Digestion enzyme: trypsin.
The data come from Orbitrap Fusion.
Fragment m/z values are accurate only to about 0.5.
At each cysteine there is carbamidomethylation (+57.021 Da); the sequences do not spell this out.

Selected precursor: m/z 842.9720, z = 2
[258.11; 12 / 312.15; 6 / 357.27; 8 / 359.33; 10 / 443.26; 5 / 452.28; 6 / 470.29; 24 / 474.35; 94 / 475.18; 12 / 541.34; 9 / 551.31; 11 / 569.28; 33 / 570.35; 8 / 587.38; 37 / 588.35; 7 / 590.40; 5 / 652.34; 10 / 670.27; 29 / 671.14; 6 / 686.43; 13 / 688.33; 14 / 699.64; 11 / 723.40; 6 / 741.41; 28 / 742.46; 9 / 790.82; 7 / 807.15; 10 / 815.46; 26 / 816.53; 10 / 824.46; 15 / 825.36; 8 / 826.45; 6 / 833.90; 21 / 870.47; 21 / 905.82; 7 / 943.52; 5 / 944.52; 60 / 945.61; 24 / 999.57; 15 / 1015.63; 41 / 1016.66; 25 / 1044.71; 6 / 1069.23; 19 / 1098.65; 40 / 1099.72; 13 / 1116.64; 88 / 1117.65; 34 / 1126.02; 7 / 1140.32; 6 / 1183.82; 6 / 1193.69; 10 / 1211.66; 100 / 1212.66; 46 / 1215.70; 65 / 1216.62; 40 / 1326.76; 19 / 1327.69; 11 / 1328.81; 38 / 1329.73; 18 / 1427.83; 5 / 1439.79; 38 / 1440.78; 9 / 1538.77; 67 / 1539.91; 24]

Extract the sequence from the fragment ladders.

With m/z 842.9720 and charge 2+, the precursor has a neutral mass of 1683.929 Da.

Reading from the C-terminal end, the y series starts at water plus a proton (19.018):
y 359.33: +340.31 = a gap that this step does not resolve
y 474.35: +115.02 = D
y 587.38: +113.03 = L/I
y 686.43: +99.05 = V
y 815.46: +129.03 = E
y 944.52: +129.06 = E
y 1015.63: +71.11 = A
y 1116.64: +101.01 = T
y 1215.70: +99.06 = V
y 1328.81: +113.11 = L/I
y 1427.83: +99.02 = V
Going from the last y ion to the whole peptide (MH+): 257.11 = a gap, perhaps A + W, or C(+57.02) + P, or E + K/Q, or R + T

b ladder, starting at 1.007 for a proton, read from the N-terminus:
b 258.11: +257.10 = a gap, perhaps A + W, or C(+57.02) + P, or E + K/Q, or R + T
b 357.27: +99.16 = V
b 470.29: +113.02 = L/I
b 569.28: +98.99 = V
b 670.27: +100.99 = T
b 741.41: +71.14 = A
b 870.47: +129.06 = E
b 999.57: +129.10 = E
b 1098.65: +99.08 = V
b 1211.66: +113.01 = L/I
b 1326.76: +115.10 = D
b 1439.79: +113.03 = L/I
b 1538.77: +98.98 = V
How far from the last b ion to MH+ minus water? 128.16 = K/Q

From these steps alone: {257.10}VLVTAEEVLDLV(K/Q). L = Leu or Ile.

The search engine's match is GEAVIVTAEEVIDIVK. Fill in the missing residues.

GEA weighs 257.101, for the gap of 257.10.
Calculated mass 1683.929 Da; observed 1683.929 Da.

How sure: 0.99
Ions assigned: 258.11 b3, 357.27 b4, 359.33 y3, 452.28 b5-H2O, 470.29 b5, 474.35 y4, 475.18 y4 M+1, 541.34 a6, 551.31 b6-H2O, 569.28 b6, 587.38 y5, 588.35 y5 M+1, 652.34 b7-H2O, 670.27 b7, 671.14 b7 M+1, 686.43 y6, 723.40 b8-H2O, 741.41 b8, 742.46 b8 M+1, 815.46 y7, 816.53 y7 M+1, 833.90 parent-H2O²⁺, 870.47 b9, 944.52 y8, 945.61 y8 M+1, 999.57 b10, 1015.63 y9, 1016.66 y9 M+1, 1098.65 b11, 1099.72 b11 M+1, 1116.64 y10, 1117.65 y10 M+1, 1193.69 b12-H2O, 1211.66 b12, 1212.66 b12 M+1, 1215.70 y11, 1216.62 y11 M+1, 1326.76 b13, 1327.69 b13 M+1, 1328.81 y12, 1329.73 y12 M+1, 1427.83 y13, 1439.79 b14, 1440.78 b14 M+1, 1538.77 b15, 1539.91 b15 M+1